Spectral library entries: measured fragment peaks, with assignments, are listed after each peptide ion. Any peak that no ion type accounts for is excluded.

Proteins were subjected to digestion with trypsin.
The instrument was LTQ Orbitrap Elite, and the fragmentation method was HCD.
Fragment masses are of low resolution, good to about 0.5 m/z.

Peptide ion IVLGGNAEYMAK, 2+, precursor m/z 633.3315
129.12	6	y1-H2O
147.05	4	y1
185.14	100	a2
213.19	80	b2
218.11	5	y2
326.26	4	b3
349.30	9	y3
383.25	3	b4
512.30	8	y4
527.50	24	y10²⁺
576.72	8	y11²⁺
641.32	7	y5
642.32	3	y5 iso1
712.30	6	y6
826.35	8	y7
883.49	18	y8
884.49	10	y8 iso1
940.45	75	y9
941.42	27	y9 iso1
1053.56	94	y10
1054.58	56	y10 iso1
1152.62	6	y11
1153.75	4	y11 iso1
Confidence: near certain, 99%

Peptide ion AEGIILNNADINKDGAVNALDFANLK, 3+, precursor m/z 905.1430
173.17	12	a2
201.12	22	b2
230.07	15	a3
258.10	39	b3
343.20	35	a4
371.23	34	b4
456.28	12	a5
466.26	8	b5-H2O
484.31	14	b5
592.32	12	y5
597.46	11	b6
707.40	22	y6
820.54	15	y7
891.58	16	y8
909.69	15	y17²⁺
1005.58	22	y9
1011.61	8	b10
1058.99	11	y20²⁺
1115.94	94	y21²⁺
1172.39	100	y22²⁺
1257.47	29	y24²⁺
Confidence: near certain, 99%

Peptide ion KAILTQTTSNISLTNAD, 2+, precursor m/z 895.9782
313.21	55	b3
319.10	37	y3
420.32	43	y4
426.27	81	b4
516.21	31	y5-NH3
733.34	33	y7
756.47	29	b7
857.55	28	b8
1058.71	79	b10
1171.81	100	b11
1258.84	35	b12
1353.85	30	b13-H2O
1371.81	37	b13
Confidence: near certain, 99%

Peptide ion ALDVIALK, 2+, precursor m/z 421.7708
129.13	9	y1-H2O
147.15	13	y1
157.15	100	a2
185.11	29	b2
242.15	3	y2-H2O
260.18	16	y2
300.17	11	b3
331.27	26	y3
371.23	5	a4
399.24	36	b4
400.17	7	b4 iso1
444.32	16	y4
445.34	3	y4 iso1
484.32	3	a5
512.34	6	b5
513.32	1	b5 iso1
543.40	15	y5
544.34	4	y5 iso1
658.46	75	y6
659.44	24	y6 iso1
771.52	7	y7
772.49	3	y7 iso1
Confidence: near certain, 99%

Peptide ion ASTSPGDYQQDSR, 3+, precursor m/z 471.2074
131.09	15	a2
136.10	100	imm Y
158.13	5	y1-NH3
159.08	15	b2
175.13	13	y1
242.15	16	b3-H2O or b6-H2O²⁺
244.18	10	y2-H2O
251.11	6	b6²⁺
262.15	91	y2
329.15	22	b4-H2O
347.17	6	b4
377.18	39	y3
378.22	7	y3 iso1
488.27	13	y4-NH3
489.35	4	y4-NH3 iso1
505.30	80	y4
506.28	18	y4 iso1
533.35	71	y9²⁺
598.28	15	b7-H2O
615.35	5	y5-H2O
616.31	50	b7
617.29	12	b7 iso1
633.34	33	y5
634.34	11	y5 iso1
761.36	7	b8-H2O
779.35	5	b8
796.43	11	y6
797.37	6	y6 iso1
911.45	7	y7
968.50	18	y8
969.47	8	y8 iso1
1065.50	7	y9
Confidence: near certain, 99%